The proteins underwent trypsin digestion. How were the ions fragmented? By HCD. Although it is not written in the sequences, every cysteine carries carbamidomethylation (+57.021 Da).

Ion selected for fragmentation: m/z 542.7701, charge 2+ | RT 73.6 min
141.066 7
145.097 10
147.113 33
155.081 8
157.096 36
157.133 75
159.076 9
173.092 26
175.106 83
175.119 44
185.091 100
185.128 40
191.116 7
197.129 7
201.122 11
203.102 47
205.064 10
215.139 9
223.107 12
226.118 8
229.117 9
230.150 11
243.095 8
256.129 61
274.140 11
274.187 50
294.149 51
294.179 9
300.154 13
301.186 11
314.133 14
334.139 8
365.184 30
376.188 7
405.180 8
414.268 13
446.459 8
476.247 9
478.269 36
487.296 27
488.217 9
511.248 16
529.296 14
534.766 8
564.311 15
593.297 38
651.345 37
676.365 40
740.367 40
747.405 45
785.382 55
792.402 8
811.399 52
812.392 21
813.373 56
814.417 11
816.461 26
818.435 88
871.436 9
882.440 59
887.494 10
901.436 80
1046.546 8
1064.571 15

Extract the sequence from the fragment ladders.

Converting the precursor at m/z 542.7701 (2+) to neutral mass gives 1083.526 Da.

y ladder as read from the C-terminus, with water plus a proton (19.018) as the base:
y1 147.113: +128.095 = K
y2 294.149: +147.036 = M(+15.99)
y3 365.184: +71.035 = A
y4 478.269: +113.085 = L/I
y5 593.297: +115.028 = D
y6 740.367: +147.070 = F
y7 811.399: +71.032 = A
y8 882.440: +71.041 = A
From the last y ion to the intact peptide (MH+): 202.09 = a gap (could be A + M, or T + T, in either order)

b fragments, read from the N-terminus, starting with one proton (1.007):
b2 203.102: +202.095 = a gap (could be A + M, or T + T, in either order)
b3 274.140: +71.038 = A

The steps fix <202.095>AAFDLAM[+15.9949]K, where a mass stands for residues that they leave open. Read L as L or I.

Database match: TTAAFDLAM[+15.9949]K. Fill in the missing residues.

202.095: TT, 202.095 by calculation
Its calculated mass is 1083.527 Da, and the precursor gives 1083.526.

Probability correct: 0.99
What each peak is: 185.091 b2-H2O+, 818.435 y8-CH4SO+, 175.106 a2+, 256.129 b3-H2O+, 882.440 y8+, 811.399 y7+, 294.149 y2+, 203.102 b2+, 747.405 y7-CH4SO+, 740.367 y6+, 676.365 y6-CH4SO+, 593.297 y5+, 478.269 y4+, 147.113 y1+, 365.184 y3+, 529.296 y5-CH4SO+, 414.268 y4-CH4SO+, 300.154 DLA internal, 274.140 b3+, 301.186 y3-CH4SO+, 230.150 y2-CH4SO+, 334.139 AFD internal, 376.188 FDL internal